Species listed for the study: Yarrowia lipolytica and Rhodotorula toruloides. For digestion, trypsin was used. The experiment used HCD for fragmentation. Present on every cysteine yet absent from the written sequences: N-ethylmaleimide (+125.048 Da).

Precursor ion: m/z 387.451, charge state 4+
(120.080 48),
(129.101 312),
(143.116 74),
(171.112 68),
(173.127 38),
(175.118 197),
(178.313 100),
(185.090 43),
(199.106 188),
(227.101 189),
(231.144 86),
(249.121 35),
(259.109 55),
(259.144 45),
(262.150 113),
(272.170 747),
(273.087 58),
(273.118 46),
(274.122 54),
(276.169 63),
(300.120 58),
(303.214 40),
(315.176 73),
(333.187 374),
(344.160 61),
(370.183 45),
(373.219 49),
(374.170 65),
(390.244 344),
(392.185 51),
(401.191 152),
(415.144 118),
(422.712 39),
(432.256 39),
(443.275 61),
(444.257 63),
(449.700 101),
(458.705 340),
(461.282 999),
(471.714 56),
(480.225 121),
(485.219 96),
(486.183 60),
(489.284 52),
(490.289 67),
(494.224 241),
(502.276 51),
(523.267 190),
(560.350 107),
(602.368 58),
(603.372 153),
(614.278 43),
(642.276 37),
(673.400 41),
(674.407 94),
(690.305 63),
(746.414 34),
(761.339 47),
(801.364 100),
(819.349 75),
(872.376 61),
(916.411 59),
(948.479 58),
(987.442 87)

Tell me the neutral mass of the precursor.
Multiplying (m/z − 1.00728) by 4 gives a neutral mass of 1545.775 Da.

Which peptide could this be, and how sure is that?
PEFKPSDDAVASRK, 99%

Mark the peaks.
120.08 -> F immonium, 129.10 -> y1-H2O, 143.12 -> internal AV-CO, 171.11 -> internal AV, 185.09 -> internal PS, 199.11 -> a2, 227.10 -> b2, 231.14 -> y4²⁺, 272.17 -> y5-NH3²⁺, 276.17 -> internal FK, 300.12 -> internal PSD, 303.21 -> y2, 315.18 -> internal ASR, 373.22 -> y3-NH3, 374.17 -> b3, 390.24 -> y3, 392.19 -> b7-H2O²⁺, 401.19 -> b7²⁺, 415.14 -> internal PSDD, 422.71 -> y8-NH3²⁺, 443.28 -> y4-H2O, 444.26 -> y4-NH3, 449.70 -> b8-H2O²⁺, 458.71 -> b8²⁺, 461.28 -> y4, 485.22 -> b9-H2O²⁺, 486.18 -> internal PSDDA, 494.22 -> b9²⁺, 523.27 -> y10²⁺, 560.35 -> y5, 614.28 -> b12-NH3²⁺, 746.41 -> y7, 916.41 -> b8, 948.48 -> y9, 987.44 -> b9

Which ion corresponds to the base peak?
Identity of m/z 461.282: y4 - the last 4 residues (ASRK), charge 1+.

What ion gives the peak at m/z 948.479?
m/z 948.479 represents y9, namely the last 9 residues (SDDAVASRK), charge 1+.